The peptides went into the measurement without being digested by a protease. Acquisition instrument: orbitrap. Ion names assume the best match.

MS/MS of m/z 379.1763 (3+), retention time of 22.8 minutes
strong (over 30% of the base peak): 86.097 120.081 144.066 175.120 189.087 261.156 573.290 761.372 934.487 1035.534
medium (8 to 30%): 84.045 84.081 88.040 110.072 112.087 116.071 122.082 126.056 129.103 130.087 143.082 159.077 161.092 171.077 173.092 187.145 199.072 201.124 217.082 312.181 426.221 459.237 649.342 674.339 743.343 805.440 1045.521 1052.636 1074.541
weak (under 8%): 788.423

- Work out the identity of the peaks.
  y1 +R	175.120
y2 +H	312.181
y3 +N	426.221
y4 +F	573.290
y5 +T	674.339
y6 +S	761.372
b2 +DT	217.082
b2-H2O	199.072
a1	88.040
a2	189.087
imm(H)	110.072
imm(R-NH3)	112.087
imm(F)	120.081

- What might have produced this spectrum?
    DTSASTFNHR: firm